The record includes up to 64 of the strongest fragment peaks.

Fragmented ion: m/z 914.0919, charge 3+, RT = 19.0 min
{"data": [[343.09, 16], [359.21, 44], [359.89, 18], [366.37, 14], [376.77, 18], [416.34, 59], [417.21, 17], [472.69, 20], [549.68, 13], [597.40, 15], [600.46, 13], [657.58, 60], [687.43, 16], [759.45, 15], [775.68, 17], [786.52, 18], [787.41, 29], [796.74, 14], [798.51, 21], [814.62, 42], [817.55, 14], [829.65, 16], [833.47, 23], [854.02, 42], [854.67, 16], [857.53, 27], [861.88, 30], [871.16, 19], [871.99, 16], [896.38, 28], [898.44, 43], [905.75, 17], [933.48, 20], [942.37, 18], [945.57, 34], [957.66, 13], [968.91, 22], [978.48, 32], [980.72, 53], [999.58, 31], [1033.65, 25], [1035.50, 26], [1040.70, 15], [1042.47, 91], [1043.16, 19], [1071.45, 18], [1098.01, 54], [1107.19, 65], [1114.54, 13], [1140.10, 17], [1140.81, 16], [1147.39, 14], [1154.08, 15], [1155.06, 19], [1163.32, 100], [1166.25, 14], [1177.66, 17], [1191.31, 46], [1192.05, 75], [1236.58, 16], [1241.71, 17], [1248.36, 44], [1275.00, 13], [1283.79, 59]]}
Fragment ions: y3 +IAR at 359.21, y4 +G at 416.34, y6 +AI at 600.46, y7 +G at 657.58, y8 +E at 786.52, y9 +A at 857.53, y11 +AA at 999.58, y17++ at 814.62, y23++ at 1191.31, y24++ +T at 1241.71, b17++ at 942.37, b19++ +AE at 1042.47, b20++ +G at 1071.45, b22++ +AI at 1163.32, b24++ +GI at 1248.36, b25++ +A at 1283.79, b17-H2O++ at 933.48, b18-H2O++ at 968.91, b19-H2O++ at 1033.65, b22-H2O++ at 1154.08, y4 13C at 417.21
Rank 1: EETDC(+57.02)FAFLAGHESFAAAEGAIGIAR (very likely, 90%)
PTMs: carbamidomethylation on C5
Elemental formula: C120H178N32O40S
Mass error: -2.2 ppm
Explained intensity: 44%
Bond coverage: 12 of 25
Precursor neutral mass: 2739.254 Da

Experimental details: The specimen is from Eubacterium limosum. Cells lysed (RIPA, urea/thiourea), TCA precipitated, reduced, alkylated, trypsin digested; online 2D LC (high-pH C18 in 8 fractions, then low-pH C18) on Orbitrap Fusion, data-dependent MS/MS. The peptides result from digestion with trypsin. Instrument | Orbitrap Fusion. Fragment m/z values are accurate only to about 0.5.